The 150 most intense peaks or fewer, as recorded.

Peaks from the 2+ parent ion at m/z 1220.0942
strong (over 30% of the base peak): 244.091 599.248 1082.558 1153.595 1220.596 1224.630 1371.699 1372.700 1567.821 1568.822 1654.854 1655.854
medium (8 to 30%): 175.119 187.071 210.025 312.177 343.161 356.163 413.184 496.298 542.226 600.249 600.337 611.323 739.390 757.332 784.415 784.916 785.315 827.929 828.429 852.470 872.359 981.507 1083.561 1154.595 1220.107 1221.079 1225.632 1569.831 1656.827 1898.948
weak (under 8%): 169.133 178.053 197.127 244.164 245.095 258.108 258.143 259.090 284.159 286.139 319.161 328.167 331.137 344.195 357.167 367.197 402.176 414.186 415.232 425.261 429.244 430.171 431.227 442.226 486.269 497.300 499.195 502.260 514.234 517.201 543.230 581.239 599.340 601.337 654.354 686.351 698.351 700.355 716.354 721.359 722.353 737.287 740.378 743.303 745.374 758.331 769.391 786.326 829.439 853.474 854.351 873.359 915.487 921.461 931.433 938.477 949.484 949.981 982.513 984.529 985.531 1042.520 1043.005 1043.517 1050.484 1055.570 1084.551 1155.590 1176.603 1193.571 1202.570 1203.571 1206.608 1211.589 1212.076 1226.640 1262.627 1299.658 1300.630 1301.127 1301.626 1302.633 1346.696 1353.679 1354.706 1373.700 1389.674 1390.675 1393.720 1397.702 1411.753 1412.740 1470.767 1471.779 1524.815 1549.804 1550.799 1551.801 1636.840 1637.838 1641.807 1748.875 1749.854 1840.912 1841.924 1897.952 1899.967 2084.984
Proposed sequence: C(pyrocam)LVGEGWSPVFAATEIQDALHR
Reliability: likely
Competing matches: nothing close
Precursor neutral mass: 2438.174 Da
Assigned peaks:
ion	m/z
y14	1567.82
y14 13C	1568.82
y15	1654.85
y15 13C	1655.85
y12	1371.70
y10	1153.60
b6	599.25
y11	1224.63
y9	1082.56
int(QD)	244.09
y12 13C	1372.70
b3	356.16
b5	542.23
y4	496.30
y11 13C	1225.63
b4	413.18
b8	872.36
y6	739.39
y10 13C	1154.60
y7	852.47
y14 13C2	1569.83
y14(2+)	784.42
int(GE)	187.07
int(VGEG)	343.16
y9 13C	1083.56
y1	175.12
y8	981.51
y14(2+) 13C	784.92
y2	312.18
y15(2+) 13C	828.43
y5	611.32
b6 13C	600.25
y17 13C	1898.95
y15(2+)	827.93
y13	1470.77
b8 13C	873.36
int(VGE)	286.14
y17	1897.95
y7 13C	853.47
y3	425.26
y13 13C	1471.78
y8 13C	982.51
int(PVFA)	415.23
b8-H2O	854.35
y14-NH3	1550.80
b4 13C	414.19
int(SPV)	284.16
y15-NH3	1637.84
y11 13C2	1226.64
b5 13C	543.23
int(PV)	197.13
a3	328.17
int(GEGW)	430.17
int(PV-CO)	169.13
y4 13C	497.30
y12 13C2	1373.70
y17 13C2	1899.97
y12-H2O	1353.68
y19(2+)	1042.52
int(PVF)	344.20
int(GWS)	331.14
int(PVFAA)	486.27
y17(2+) 13C	949.98
y17(2+)	949.48
b3 13C	357.17
y14-NH3 13C	1551.80
y14-H2O	1549.80
y10 13C2	1155.59
a5	514.23
y15-H2O	1636.84
y12(2+)	686.35
y6-NH3	722.35
b6-H2O	581.24
int(QD) 13C	245.10
int(SPVF)	431.23

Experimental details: The origin of the sample is Arabidopsis thaliana. Recorded for this sample: strain: Col-0; material: flower buds. The proteins were cleaved with trypsin. The spectra were recorded on Q Exactive.